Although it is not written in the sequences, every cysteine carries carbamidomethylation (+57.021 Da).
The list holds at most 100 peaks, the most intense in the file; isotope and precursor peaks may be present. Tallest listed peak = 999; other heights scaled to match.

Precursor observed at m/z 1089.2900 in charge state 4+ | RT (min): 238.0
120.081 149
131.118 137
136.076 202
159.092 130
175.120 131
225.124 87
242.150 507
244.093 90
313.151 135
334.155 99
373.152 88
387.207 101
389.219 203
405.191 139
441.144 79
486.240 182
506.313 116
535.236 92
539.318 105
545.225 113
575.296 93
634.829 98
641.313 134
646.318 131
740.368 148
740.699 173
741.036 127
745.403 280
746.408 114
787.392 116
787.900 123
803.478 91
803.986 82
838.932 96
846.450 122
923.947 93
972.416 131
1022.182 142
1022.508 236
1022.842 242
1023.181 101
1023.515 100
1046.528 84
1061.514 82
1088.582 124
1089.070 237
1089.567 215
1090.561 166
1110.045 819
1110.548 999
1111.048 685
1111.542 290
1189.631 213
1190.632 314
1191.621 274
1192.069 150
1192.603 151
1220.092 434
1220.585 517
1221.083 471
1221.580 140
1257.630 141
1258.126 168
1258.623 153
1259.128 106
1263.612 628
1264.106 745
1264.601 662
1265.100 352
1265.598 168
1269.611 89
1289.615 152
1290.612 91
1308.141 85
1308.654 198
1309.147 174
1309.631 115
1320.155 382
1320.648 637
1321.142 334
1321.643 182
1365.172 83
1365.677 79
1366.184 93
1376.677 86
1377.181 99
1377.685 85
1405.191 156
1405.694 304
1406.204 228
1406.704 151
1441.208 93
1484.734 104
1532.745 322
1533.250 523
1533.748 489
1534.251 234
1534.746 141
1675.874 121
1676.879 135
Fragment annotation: y1 +R = 175.120, y4 +FIA = 506.313, y10++ = 634.829, y13++ +GFT = 787.392, y15++ +CL = 923.947, y17++ +FQ = 1061.514, y18++ +P = 1110.045, y18+++ = 740.368, y20++ +GY = 1220.092, y21++ +S = 1263.612, y22++ +L = 1320.155, y23++ +L = 1376.677, y24++ +G = 1405.191, y27++ +PSA = 1532.745, y27+++ = 1022.182, b2 +LQ = 242.150, b3 +F = 389.219, b4 +W = 575.296, b6 +AV = 745.403, b7 +T = 846.450, b9 +AE = 1046.528, b11 +NE = 1289.615, b2-NH3 = 225.124, EN internal = 244.093, PSAG internal = 313.151, FW internal = 334.155, FWA internal = 405.191, PSAGLL internal = 539.318, immonium F = 120.081, immonium Y = 136.076, immonium W = 159.092, y18+++ 13C = 740.699, y18+++ 13C2 = 741.036, b6 13C = 746.408, y13++ 13C = 787.900, y27+++ 13C = 1022.508, y27+++ 13C2 = 1022.842, y27+++ 13C3 = 1023.181, y18++ 13C = 1110.548, y18++ 13C2 = 1111.048, y18++ 13C3 = 1111.542, y20++ 13C = 1220.585, y20++ 13C2 = 1221.083, y20++ 13C3 = 1221.580, y21++ 13C = 1264.106, y21++ 13C2 = 1264.601, y21++ 13C3 = 1265.100, b11 13C = 1290.612, y22++ 13C = 1320.648, y22++ 13C2 = 1321.142, y22++ 13C3 = 1321.643, y23++ 13C = 1377.181, y23++ 13C2 = 1377.685, y24++ 13C = 1405.694, y24++ 13C2 = 1406.204, y24++ 13C3 = 1406.704, y27++ 13C = 1533.250, y27++ 13C2 = 1533.748, y27++ 13C3 = 1534.251
Peptide matches:
1. LQFWAVTAENEPSAGLLSGYPFQCLGFTPEHQRDFIAR picked at isotope +1 (90%)
PTMs: only the fixed ones; Protein's organism: Homo sapiens; Precursor neutral mass: 4353.131 Da (M+1 peak); Order not shown by the fragments: L1-Q2, A5-V6, A8-E9, N10-E11, P12-A14, G19-Y20, F22-Q23, C24-L25, G26-T28, P29-D34, F35-A37

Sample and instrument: This one is from Homo sapiens. Sample details: material: cells; extract: HLA class I bound peptides (immunoprecipitation); fraction: SCX fraction 3. Fragmented using HCD.